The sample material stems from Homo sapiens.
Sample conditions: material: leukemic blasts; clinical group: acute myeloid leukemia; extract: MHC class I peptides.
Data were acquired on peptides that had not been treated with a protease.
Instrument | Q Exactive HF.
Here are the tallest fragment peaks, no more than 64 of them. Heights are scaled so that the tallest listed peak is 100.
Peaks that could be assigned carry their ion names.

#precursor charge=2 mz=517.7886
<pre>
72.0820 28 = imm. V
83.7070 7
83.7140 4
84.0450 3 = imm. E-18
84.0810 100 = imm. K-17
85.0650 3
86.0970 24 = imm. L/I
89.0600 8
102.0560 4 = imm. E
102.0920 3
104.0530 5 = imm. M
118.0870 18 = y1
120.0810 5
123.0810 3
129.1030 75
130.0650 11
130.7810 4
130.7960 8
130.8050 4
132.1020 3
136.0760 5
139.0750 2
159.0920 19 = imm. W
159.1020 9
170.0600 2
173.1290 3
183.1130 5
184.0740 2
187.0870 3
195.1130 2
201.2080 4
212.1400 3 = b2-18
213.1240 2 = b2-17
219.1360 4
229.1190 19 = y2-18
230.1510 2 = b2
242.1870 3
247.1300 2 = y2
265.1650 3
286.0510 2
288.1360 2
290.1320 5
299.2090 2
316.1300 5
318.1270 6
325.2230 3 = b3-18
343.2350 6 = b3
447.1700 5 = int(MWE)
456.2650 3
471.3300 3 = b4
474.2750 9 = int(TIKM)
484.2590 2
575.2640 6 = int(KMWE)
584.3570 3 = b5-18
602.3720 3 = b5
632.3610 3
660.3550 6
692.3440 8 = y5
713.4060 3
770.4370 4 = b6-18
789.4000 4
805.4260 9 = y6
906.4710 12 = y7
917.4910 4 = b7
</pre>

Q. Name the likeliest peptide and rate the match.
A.
#1 KTIKMWEV	confident